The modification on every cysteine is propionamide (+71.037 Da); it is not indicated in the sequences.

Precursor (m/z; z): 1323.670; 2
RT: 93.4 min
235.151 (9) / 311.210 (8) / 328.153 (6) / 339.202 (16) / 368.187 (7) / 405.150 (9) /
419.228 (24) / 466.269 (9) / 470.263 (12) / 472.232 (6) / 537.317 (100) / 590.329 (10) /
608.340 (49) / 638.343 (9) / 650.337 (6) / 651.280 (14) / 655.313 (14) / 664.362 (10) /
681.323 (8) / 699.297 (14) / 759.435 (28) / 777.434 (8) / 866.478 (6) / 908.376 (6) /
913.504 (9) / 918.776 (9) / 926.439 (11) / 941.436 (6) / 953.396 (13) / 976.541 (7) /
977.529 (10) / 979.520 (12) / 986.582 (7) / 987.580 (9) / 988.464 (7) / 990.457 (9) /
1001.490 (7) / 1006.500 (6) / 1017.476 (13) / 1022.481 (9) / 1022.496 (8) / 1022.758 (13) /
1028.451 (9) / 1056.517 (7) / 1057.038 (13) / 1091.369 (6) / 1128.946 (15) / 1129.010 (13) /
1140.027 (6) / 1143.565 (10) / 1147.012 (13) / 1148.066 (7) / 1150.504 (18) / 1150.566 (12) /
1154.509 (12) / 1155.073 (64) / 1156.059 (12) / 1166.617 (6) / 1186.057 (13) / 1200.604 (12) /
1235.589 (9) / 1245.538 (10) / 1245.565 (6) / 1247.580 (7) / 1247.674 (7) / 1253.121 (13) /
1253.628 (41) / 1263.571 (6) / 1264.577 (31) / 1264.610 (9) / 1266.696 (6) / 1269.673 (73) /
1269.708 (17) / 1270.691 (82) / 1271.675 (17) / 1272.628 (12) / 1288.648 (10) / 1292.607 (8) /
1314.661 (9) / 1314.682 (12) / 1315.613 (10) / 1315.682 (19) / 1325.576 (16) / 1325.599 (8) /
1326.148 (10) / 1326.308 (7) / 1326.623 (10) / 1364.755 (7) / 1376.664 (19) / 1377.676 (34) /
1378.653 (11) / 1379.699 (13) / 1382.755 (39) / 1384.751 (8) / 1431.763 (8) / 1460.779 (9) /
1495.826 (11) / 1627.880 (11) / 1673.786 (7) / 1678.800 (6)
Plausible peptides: {"FVECTEQLELLPGENINLLAGGSK via the M+1 peak": 0.60}
Neutral mass: 2645.325 Da (M+1 peak)
Annotated peaks:
- y5, 419.23
- b5, 651.28
- y8, 759.44
- b7, 908.38
- y10, 986.58
- y10 isotope, 987.58
- b9, 1150.50
- a10, 1235.59
- b10-H2O, 1245.57
- b10, 1263.57
- b10 isotope, 1264.58
- y13, 1269.67
- p-NH3++, 1314.66
- y14-H2O, 1364.76
- b11, 1376.66
- b11 isotope, 1377.68
- y14, 1382.76
- y15, 1495.83

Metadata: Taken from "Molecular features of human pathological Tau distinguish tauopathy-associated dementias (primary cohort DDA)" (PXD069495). The sample under study is from Homo sapiens. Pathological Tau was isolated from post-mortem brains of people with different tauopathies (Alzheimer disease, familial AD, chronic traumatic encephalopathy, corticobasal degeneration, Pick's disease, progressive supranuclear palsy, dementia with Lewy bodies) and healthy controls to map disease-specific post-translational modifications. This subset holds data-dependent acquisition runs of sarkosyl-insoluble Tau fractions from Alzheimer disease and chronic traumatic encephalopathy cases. Sample details: material: cerebral cortex; clinical group: chronic traumatic encephalopathy; extract: sarkosyl-insoluble fraction. The enzyme used for digestion was trypsin. Spectrometer: timsTOF Pro.